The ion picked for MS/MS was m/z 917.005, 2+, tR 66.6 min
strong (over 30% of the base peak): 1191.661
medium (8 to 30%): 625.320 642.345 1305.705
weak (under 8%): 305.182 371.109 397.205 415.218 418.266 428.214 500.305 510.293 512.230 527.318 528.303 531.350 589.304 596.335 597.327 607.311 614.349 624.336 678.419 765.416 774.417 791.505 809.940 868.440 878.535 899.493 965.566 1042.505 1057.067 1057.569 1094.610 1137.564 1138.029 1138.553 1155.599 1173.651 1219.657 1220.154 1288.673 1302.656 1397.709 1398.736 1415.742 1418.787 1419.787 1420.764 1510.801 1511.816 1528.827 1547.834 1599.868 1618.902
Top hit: TLAQ[+0.9840]LNPESSLFIIASK
How sure: 0.99
Molecular formula: C83H137N19O27
Theoretical neutral mass: 1831.9931 Da
Explained intensity: 86%
Bond coverage: 14 of 16
Observed mass: 1831.995 Da
Order taken from the database: T1-L2, S16-K17
Assigned peaks: 305.182 is y3, 397.205 is b4-H2O, 415.218 is b4, 418.266 is y4, 428.214 is internal-AQ[+0.9840]LN, 500.305 is a5, 510.293 is b5-H2O, 528.303 is b5, 531.350 is y5, 596.335 is y11²⁺, 614.349 is a6, 624.336 is b6-H2O, 625.320 is b6-NH3, 642.345 is b6, 678.419 is y6, 765.416 is y14-H2O²⁺, 774.417 is y14²⁺, 791.505 is y7, 809.940 is y15²⁺, 868.440 is b8, 878.535 is y8, 965.566 is y9, 1042.505 is b10, 1094.610 is y10, 1138.553 is b11-NH3, 1155.599 is b11, 1173.651 is y11-H2O, 1191.661 is y11, 1288.673 is y12-NH3, 1302.656 is b12, 1305.705 is y12, 1415.742 is b13, 1418.787 is y13, 1419.787 is y13 13C, 1528.827 is b14, 1547.834 is y14, 1599.868 is b15

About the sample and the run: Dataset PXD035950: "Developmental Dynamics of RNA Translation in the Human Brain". The sample derives from Homo sapiens. Conditions of this sample: material: cerebral cortex; time: adult. Cleavage enzyme: trypsin. Mass spectrometer LTQ Orbitrap Velos, fragmentation CID.